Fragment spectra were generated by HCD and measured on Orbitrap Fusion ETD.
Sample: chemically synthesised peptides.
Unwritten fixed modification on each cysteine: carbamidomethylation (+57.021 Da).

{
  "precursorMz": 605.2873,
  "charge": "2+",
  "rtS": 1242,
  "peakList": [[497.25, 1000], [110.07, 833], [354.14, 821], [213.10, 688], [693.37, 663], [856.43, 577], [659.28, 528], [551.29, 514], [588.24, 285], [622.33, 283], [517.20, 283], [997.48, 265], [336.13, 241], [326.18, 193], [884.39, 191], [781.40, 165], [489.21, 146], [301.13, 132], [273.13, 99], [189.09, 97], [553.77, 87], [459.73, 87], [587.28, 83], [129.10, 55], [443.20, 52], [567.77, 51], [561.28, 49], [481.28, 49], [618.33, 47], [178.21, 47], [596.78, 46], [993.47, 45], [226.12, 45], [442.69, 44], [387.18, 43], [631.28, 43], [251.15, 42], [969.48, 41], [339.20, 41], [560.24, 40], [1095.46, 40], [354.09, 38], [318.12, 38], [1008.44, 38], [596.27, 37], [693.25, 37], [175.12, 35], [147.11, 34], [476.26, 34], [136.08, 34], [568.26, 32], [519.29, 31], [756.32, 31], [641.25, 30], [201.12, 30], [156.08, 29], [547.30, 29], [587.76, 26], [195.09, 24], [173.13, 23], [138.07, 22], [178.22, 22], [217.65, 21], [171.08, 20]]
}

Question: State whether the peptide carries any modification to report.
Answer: No, none to report.

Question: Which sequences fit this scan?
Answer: SEHYAAPQLHG
Probability correct: 99%

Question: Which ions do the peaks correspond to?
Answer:
imm(H)	110.07
imm(Y)	136.08
a2	189.09
y2-H2O	195.09
y2	213.10
PQ internal	226.12
LH internal	251.15
HY-CO internal	273.13
HY internal	301.13
y3	326.18
b3-H2O	336.13
PQL internal	339.20
b3	354.14
b8++	442.69
HYAA internal	443.20
PQLH internal	476.26
a4	489.21
y9++	497.25
b4	517.20
y5	551.29
a5	560.24
b10++	567.77
b10++ iso1	568.26
b5	588.24
prec-H2O++	596.27
prec-NH3++	596.78
y6	622.33
a6	631.28
b6	659.28
y7	693.37
b7	756.32
y8	856.43
b8	884.39
a9	969.48
b9	997.48

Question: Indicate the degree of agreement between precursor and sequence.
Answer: By calculation the m/z is 605.2860, which means an error of +2.2 ppm.